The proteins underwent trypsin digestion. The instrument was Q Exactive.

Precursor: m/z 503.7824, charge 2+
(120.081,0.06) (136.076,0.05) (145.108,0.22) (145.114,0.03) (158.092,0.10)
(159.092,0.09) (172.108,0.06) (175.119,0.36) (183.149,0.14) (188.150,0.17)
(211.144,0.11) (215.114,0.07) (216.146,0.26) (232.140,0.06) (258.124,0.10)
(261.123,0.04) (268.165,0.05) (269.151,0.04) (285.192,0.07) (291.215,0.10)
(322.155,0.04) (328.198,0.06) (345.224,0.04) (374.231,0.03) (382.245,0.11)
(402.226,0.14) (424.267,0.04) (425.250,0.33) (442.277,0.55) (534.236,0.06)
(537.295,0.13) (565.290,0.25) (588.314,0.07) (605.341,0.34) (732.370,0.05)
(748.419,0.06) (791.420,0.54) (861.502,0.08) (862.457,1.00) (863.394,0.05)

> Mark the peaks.
- 136.076: imm. Y
- 145.108: tag ion
- 158.092: y1-NH3
- 159.092: imm. W
- 175.119: y1
- 183.149: int. PL-CO
- 188.150: a1
- 211.144: int. PL
- 215.114: y2-NH3
- 216.146: b1
- 232.140: y2
- 261.123: int. YP
- 268.165: int. PLG
- 328.198: y3-NH3
- 345.224: y3
- 374.231: a2
- 402.226: b2
- 424.267: y4-H2O
- 425.250: y4-NH3
- 442.277: y4
- 537.295: a3
- 565.290: b3
- 588.314: y5-NH3
- 605.341: y5
- 791.420: y6

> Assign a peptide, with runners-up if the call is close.
[+144.1021]-AWYPLGR (confidence 99%)